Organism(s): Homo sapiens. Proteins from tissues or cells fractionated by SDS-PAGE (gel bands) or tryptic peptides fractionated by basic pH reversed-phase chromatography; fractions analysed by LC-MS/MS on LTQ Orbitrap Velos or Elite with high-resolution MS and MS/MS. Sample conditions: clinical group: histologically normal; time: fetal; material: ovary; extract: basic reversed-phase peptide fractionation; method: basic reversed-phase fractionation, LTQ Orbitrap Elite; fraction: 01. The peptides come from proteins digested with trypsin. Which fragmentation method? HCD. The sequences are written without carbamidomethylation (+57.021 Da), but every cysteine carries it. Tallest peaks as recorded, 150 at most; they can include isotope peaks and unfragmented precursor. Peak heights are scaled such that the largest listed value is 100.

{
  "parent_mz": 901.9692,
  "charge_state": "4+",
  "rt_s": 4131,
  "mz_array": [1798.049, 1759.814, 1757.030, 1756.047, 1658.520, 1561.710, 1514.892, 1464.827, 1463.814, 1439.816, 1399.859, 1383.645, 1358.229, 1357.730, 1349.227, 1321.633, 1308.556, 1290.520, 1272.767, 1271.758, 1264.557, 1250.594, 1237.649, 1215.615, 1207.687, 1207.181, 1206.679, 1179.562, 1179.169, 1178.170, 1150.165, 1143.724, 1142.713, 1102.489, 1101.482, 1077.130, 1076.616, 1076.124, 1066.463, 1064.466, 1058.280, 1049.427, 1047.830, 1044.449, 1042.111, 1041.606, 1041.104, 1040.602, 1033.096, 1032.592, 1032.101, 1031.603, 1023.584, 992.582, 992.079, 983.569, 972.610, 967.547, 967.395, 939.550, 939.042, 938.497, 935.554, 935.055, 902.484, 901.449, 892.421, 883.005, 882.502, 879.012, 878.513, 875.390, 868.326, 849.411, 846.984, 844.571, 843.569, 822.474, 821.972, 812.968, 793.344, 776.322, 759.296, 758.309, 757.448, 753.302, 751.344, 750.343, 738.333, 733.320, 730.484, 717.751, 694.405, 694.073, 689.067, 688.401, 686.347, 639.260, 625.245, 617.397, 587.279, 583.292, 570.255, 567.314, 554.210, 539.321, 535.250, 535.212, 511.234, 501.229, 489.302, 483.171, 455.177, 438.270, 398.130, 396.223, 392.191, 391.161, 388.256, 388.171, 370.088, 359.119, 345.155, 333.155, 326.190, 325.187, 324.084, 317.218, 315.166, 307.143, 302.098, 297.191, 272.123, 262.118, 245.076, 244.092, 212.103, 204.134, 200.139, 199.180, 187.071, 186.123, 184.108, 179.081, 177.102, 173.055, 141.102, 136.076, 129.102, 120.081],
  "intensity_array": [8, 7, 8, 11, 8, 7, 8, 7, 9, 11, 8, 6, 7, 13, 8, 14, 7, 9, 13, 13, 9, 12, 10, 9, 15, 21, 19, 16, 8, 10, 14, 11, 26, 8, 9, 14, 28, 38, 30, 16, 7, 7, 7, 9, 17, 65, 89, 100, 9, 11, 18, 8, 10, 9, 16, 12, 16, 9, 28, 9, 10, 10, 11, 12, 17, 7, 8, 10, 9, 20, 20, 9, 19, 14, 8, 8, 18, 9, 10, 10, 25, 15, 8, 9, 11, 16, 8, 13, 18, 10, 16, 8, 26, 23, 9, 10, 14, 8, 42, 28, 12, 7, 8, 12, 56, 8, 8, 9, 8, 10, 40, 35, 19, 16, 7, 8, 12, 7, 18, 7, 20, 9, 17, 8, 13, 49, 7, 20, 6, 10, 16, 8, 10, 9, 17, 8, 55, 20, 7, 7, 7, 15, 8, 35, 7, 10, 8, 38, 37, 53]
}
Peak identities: 204.13 is y2, 317.22 is y3, 388.26 is y4, 489.30 is y5, 617.40 is y6, 730.48 is y7, 843.57 is y8, 972.61 is y9, 1142.71 is y11, 1271.76 is y12, 1399.86 is y13, 757.45 is y14++, 821.97 is y15++, 878.51 is y16++, 935.06 is y17++, 992.08 is y18++, 1040.60 is y19++, 694.07 is y19+++, 1076.12 is y20++, 717.75 is y20+++, 1178.17 is y22++, 1206.68 is y23++, 392.19 is b3, 793.34 is b7, 892.42 is b8, 1064.47 is b10, 129.10 is y1-H2O, 186.12 is y2-H2O, 812.97 is y15-H2O++, 983.57 is y18-NH3++, 1031.60 is y19-H2O++, 1032.10 is y19-NH3++, 776.32 is b7-NH3, 388.17 is b7-H2O++, 875.39 is b8-NH3, 1290.52 is b13-NH3, 179.08 is a1, 173.06 is internal GD, 184.11 is internal PN-CO, 187.07 is internal DA, 212.10 is internal PN, 244.09 is internal EN, 245.08 is internal DE, 262.12 is internal GGF, 272.12 is internal VGD, 302.10 is internal GDE, 315.17 is internal KDA, 325.19 is internal PNI, 333.16 is internal GGFA, 359.12 is internal GDEG, 391.16 is internal EGGF, 396.22 is internal APNI, 438.27 is internal PNIL, 501.23 is internal ENKE, 567.31 is internal PNILE, 120.08 is F immonium, 136.08 is Y immonium, 326.19 is internal PNI M+1, 694.41 is y19+++ M+1, 822.47 is y15++ M+1, 844.57 is y8 M+1, 879.01 is y16++ M+1, 935.55 is y17++ M+1, 992.58 is y18++ M+1, 1041.10 is y19++ M+1, 1041.61 is y19++ M+2, 1042.11 is y19++ M+3, 1076.62 is y20++ M+1, 1143.72 is y11 M+1, 1207.18 is y23++ M+1, 1207.69 is y23++ M+2, 1272.77 is y12 M+1
First choice: [Carbamyl]-YGKDATNVGDEGGFAPNILENKEGLELLKTAIGK, probability 0.98
Mods: carbamylation on the N-terminus
Calculated monoisotopic mass: 3603.8421 Da
Bonds covered: 24 of 33
Source protein: Alpha-enolase (ENO1, P06733)
Residues: 200-233
Species: Homo sapiens